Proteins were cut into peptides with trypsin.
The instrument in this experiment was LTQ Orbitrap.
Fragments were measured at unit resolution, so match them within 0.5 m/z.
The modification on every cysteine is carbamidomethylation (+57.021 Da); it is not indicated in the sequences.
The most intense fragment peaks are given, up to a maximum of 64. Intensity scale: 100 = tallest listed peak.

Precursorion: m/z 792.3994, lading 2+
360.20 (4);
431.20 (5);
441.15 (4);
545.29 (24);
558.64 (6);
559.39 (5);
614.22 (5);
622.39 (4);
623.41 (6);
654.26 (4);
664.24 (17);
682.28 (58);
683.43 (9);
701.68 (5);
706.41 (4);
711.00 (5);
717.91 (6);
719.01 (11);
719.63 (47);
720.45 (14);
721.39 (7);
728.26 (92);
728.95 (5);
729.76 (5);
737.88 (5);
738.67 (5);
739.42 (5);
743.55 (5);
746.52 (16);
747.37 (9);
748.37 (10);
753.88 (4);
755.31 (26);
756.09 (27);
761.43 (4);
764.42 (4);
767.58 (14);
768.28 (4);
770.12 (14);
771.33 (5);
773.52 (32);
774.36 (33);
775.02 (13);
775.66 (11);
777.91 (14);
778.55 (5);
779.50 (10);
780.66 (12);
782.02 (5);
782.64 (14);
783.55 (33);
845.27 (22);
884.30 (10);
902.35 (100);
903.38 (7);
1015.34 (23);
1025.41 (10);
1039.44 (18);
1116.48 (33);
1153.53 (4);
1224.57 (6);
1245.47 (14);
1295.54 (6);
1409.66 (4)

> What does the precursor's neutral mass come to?
A neutral mass of 1582.784 Da follows from (m/z − 1.00728) × 2.

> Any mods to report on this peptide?
No modification to report.

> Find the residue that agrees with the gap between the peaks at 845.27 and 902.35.
Observed difference: 57.08. Matching residue: glycine (G). Residue mass: 57.02.

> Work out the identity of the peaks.
360.20 -> y3 +ANR; 431.20 -> y4 +A; 545.29 -> y5 +N; 845.27 -> y7 +YH; 902.35 -> y8 +G; 1015.34 -> y9 +L; 1116.48 -> y10 +T; 558.64 -> y10 2+; 1245.47 -> y11 +E; 623.41 -> y11 2+; 728.26 -> y13 2+ +PI; 739.42 -> b8; 1039.44 -> b10 +YH; 1153.53 -> b11 +N; 1224.57 -> b12 +A; 1295.54 -> b13 +A; 1409.66 -> b14 +N; 614.22 -> y11-H2O 2+; 654.26 -> a7; 664.24 -> b7-H2O or y6-H2O; 682.28 -> y6 or b7; 884.30 -> b9-H2O or y8-H2O; 783.55 -> p-H2O 2+; 903.38 -> y8 iso1

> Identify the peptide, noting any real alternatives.
GAPIETLGYHNAANR (prob. 99%)

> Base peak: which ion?
You are looking at y8 at m/z 902.35, which corresponds to the last 8 residues (GYHNAANR), charge 1+.

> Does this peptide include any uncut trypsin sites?
The peptide contains none.